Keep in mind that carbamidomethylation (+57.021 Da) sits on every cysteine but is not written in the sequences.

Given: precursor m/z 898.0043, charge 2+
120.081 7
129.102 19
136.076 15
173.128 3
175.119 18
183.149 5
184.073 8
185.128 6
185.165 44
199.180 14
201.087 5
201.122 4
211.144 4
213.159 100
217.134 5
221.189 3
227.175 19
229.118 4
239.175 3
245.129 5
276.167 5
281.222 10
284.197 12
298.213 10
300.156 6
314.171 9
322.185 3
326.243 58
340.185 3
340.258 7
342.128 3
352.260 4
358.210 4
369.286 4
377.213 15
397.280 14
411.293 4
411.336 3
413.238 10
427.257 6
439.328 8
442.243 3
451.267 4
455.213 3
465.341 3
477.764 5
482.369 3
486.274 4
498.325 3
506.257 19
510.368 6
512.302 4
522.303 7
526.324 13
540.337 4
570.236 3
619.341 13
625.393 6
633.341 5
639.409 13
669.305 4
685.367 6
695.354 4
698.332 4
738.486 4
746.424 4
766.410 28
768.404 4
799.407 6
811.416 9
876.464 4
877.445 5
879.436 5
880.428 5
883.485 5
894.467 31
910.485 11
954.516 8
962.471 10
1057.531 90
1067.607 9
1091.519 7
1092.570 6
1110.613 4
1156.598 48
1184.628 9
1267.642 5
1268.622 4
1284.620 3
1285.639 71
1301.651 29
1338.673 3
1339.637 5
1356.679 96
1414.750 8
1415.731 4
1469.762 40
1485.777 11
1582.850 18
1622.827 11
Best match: VLLLAEVYQFLETTR (very strong, 99%)
Modifications: none; Formula: C84H135N19O24; Mass error: +0.7 ppm; Share of listed intensity explained: 70%; Bond coverage: 13 of 14; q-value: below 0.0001; Precursor neutral mass: 1793.994 Da
Marked peaks: {"175.119": "y1", "276.167": "y2", "377.213": "y3", "506.257": "y4", "619.341": "y5", "766.410": "y6", "894.467": "y7", "1057.531": "y8", "1156.598": "y9", "1285.639": "y10", "1356.679": "y11", "1469.762": "y12", "1582.850": "y13", "213.159": "b2", "326.243": "b3", "439.328": "b4", "510.368": "b5", "639.409": "b6", "876.464": "y7-H2O", "877.445": "y7-NH3", "1267.642": "y10-H2O", "1268.622": "y10-NH3", "1338.673": "y11-H2O", "185.165": "a2", "411.336": "a4", "482.369": "a5", "185.128": "internal LA", "199.180": "internal LL-CO", "201.087": "internal AE", "201.122": "internal EV-CO", "227.175": "internal LL", "229.118": "internal EV", "298.213": "internal LLA", "300.156": "internal AEV", "314.171": "internal LAE", "340.258": "internal LLL", "413.238": "internal LAEV", "427.257": "internal LLAE", "120.081": "immonium F", "136.076": "immonium Y"}

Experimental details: This sample is of Dicentrarchus labrax origin. Recorded for this sample: material: blood serum. Digestion was done with trypsin. MS used: Orbitrap Exploris 480.